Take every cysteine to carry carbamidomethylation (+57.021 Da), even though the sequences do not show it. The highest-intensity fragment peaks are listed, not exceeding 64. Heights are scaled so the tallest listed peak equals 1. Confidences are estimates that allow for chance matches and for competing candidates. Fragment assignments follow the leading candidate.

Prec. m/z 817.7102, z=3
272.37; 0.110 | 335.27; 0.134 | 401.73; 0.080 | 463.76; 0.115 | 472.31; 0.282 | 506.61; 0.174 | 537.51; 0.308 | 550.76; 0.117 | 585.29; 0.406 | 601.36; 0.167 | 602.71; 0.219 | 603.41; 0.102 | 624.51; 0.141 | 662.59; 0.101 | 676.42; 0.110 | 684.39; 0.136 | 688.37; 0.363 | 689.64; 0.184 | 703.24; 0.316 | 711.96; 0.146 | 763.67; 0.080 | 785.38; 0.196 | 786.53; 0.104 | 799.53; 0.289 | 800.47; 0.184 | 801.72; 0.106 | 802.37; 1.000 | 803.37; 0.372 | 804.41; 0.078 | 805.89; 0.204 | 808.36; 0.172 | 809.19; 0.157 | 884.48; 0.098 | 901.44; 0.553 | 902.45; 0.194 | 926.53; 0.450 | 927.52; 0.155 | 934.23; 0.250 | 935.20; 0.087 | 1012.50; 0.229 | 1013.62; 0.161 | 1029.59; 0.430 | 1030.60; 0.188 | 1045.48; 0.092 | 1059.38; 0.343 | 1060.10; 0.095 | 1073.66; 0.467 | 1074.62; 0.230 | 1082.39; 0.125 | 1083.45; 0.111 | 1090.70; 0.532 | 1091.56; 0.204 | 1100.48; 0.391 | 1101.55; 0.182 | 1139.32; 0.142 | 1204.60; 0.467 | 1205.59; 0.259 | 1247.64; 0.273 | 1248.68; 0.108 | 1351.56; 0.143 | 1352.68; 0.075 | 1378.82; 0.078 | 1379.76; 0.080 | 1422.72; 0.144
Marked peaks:
y2 +CR 335.27
y3 +H 472.31
y4 +E 601.36
y5 +S 688.37
y6 +N 802.37
y6^2 401.73
y7 +V 901.44
y8 +Q 1029.59
y9 +A 1100.48
y10 +F 1247.64
y10^2 624.51
y11 +M 1378.82
y12^2 +F 763.67
y15^2 +VEL 934.23
y18^2 +PTD 1090.70
b5 585.29
b6 +V 684.39
b8 +EL 926.53
b8^2 463.76
b9 +F 1073.66
b9^2 537.51
b10 +M 1204.60
b10^2 602.71
b11 +F 1351.56
b11^2 676.42
b12 +A 1422.72
b12^2 711.96
b18^2 1059.38
y6-NH3 785.38
y8-NH3 1012.50
y14^2 or y7-NH3 884.48
b19^2 or y19-H2O^2 1139.32
y6-NH3 M+1 786.53
y6 M+1 803.37
y7 M+1 902.45
b8 M+1 927.52
y8-NH3 M+1 1013.62
y8 M+1 1030.60
b9 M+1 1074.62
y9 M+1 1101.55
b10 M+1 1205.59
y10 M+1 1248.68
b11 M+1 1352.68
y11 M+1 1379.76
Interpretation: RDPTDVELFMFAQVNSEHCR
Confidence in the match: 99%
Calculated mass: 2450.1107 Da; Precursor error: -0.8 ppm; Explained intensity: 79%; Backbone bonds with an ion: 14 of 19; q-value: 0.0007; Measured neutral mass: 2450.109 Da; Order not shown by the fragments: R1-D2, P3-D5, E7-L8, C19-R20

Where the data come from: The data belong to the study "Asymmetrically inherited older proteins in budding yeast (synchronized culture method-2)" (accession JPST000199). Taxonomy: Saccharomyces cerevisiae. Recorded for this sample: run type: fraction series; material: daughter cells; time: one synchronized cell cycle from virgin G1 cells; fraction: 5. The sample was digested using trypsin. The experiment used LTQ Orbitrap as its mass spectrometer. The fragment scans are low resolution (about ±0.5 m/z).